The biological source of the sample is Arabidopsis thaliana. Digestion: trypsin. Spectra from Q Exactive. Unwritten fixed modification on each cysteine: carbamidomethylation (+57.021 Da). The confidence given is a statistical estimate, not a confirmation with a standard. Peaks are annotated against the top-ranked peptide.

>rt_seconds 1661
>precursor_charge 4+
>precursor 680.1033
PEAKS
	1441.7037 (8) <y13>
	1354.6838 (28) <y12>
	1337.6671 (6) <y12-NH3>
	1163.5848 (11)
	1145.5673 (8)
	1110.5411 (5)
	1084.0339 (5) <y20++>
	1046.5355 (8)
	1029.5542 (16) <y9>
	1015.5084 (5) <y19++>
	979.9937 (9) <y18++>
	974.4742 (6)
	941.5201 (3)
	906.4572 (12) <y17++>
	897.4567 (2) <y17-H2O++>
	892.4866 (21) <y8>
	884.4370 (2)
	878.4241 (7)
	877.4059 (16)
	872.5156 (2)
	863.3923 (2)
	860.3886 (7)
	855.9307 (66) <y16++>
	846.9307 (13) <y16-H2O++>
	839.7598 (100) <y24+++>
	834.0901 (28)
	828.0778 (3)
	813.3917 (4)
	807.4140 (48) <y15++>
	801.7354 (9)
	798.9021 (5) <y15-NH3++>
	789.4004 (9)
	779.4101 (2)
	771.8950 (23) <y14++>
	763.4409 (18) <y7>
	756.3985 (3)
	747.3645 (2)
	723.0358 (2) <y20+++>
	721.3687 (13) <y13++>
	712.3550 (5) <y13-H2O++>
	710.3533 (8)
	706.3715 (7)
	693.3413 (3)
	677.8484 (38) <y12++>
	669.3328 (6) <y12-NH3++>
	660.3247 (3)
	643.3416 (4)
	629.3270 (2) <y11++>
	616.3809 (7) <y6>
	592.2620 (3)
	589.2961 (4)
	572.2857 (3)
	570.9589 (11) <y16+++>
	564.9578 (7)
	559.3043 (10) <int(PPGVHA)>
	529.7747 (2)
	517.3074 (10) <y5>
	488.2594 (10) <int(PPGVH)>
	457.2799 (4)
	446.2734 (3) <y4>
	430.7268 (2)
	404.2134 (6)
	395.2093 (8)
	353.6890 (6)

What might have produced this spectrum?
VTPPGVHAFTPATSPNNHEFVAVATR (99%)

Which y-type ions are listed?
y4, y5, y6, y7, y8, y9, y11, y12, y13, y14, y15, y16, y17, y18, y19, y20 and y24.

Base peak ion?
m/z: 839.7598 | Ion: y24+++ | Description: the last 24 residues (PPGVHAFTPATSPNNHEFVAVATR), charge 3+